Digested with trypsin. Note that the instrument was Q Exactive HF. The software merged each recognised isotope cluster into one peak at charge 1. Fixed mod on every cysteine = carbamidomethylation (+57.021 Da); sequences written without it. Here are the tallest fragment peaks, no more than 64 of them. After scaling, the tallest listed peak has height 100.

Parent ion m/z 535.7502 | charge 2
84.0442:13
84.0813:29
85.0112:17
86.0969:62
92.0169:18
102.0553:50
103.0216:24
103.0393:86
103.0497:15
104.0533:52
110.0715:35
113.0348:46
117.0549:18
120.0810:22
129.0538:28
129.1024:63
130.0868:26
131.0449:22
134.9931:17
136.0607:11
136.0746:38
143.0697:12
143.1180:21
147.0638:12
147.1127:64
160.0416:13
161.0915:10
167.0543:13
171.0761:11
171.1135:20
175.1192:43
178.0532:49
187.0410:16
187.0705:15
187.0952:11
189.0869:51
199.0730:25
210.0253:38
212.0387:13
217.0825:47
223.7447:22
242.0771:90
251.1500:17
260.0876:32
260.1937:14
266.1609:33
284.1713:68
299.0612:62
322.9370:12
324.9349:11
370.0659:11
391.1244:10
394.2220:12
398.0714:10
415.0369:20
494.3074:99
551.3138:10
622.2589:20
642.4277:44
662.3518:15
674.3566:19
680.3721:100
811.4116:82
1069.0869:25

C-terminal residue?
The residue is lysine (K).

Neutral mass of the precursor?
1069.486 Da; that is (m/z − 1.00728) times 2.

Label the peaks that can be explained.
mz,ion
147.1127,y1
284.1713,y2
494.3074,y4
680.3721,y6
811.4116,y7
131.0449,b1
260.0876,b2
391.1244,b3
129.1024,y1-H2O
130.0868,y1-NH3
266.1609,y2-H2O
242.0771,b2-H2O
103.0497,a1
84.0442,E-H2O immonium
84.0813,K-NH3 immonium
86.0969,L/I immonium
102.0553,E immonium
104.0533,M immonium
110.0715,H immonium

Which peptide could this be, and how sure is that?
(carb)-SEMGEPIHK (prob. 90%)